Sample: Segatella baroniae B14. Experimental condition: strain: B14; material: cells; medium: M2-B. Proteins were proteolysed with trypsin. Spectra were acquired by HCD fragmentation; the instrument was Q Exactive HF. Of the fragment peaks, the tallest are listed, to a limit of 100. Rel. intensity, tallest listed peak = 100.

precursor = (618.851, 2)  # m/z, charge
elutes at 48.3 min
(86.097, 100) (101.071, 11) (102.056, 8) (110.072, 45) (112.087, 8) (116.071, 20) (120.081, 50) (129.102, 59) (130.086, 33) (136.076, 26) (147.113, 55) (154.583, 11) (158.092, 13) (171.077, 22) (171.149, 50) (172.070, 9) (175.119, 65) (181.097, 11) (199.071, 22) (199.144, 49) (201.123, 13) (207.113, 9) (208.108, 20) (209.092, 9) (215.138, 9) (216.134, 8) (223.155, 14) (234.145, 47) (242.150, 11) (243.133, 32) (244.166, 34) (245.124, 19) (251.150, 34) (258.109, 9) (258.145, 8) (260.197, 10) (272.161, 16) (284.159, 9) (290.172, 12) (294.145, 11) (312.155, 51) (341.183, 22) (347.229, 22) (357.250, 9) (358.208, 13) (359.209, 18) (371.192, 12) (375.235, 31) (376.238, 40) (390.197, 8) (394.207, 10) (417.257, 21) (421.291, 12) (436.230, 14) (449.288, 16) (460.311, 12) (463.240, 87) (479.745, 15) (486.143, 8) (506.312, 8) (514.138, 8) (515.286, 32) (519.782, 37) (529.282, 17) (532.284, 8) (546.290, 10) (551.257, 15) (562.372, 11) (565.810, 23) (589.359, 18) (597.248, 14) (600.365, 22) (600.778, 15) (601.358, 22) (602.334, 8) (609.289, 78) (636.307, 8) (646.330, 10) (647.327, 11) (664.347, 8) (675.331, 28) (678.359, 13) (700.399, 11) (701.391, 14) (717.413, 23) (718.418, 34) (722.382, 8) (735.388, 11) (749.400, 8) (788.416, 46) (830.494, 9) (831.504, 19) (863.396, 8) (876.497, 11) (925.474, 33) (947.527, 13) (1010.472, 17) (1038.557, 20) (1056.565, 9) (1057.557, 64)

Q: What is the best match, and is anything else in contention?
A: VVLHLENAAE[Methyl]K
Certainty: very likely

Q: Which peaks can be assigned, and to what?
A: 86.097: immonium L/I; 463.240: y8^2; 129.102: y1-H2O; 147.113: y1; 171.149: a2; 199.144: b2; 788.416: y7; 110.072: immonium H; 519.782: y9^2; 130.086: y1-NH3; 925.474: y8; 675.331: y6; 1038.557: y9; 449.288: b4; 272.161: y2-H2O; 947.527: b9; 421.291: a4; 290.172: y2; 876.497: b8; 562.372: b5; 546.290: y5; 102.056: immonium E

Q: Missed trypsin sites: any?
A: No, none.

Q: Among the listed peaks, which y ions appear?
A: y1, y2, y5, y6, y7, y8 and y9.